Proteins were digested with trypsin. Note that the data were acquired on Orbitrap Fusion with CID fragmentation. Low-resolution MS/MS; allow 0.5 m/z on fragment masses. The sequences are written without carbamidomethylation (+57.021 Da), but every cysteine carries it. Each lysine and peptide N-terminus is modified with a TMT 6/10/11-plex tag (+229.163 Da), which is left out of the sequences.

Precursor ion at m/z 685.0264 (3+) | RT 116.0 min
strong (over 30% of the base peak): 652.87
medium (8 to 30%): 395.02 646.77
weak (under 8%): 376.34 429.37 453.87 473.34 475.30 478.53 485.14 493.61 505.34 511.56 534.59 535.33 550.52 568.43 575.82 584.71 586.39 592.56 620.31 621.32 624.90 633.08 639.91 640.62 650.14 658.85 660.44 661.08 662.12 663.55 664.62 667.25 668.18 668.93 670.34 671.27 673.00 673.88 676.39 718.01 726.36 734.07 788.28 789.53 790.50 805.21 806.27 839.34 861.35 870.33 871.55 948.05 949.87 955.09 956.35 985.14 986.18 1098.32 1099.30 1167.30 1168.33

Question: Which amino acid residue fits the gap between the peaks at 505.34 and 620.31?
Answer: Subtraction gives 114.97, which matches the residue mass of aspartate (D) (115.03).

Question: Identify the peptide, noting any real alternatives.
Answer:
- GVVTNGLDLS[Phospho]PADEK (prob. 0.99)

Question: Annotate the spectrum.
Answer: 376.34 [y1]; 395.02 [y5²⁺]; 429.37 [y6-H3PO4²⁺]; 505.34 [y2]; 568.43 [b4-H2O]; 620.31 [y3]; 788.28 [y5]

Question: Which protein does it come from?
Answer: Neurofilament medium polypeptide (NEFM, P07197), residues 828 to 842.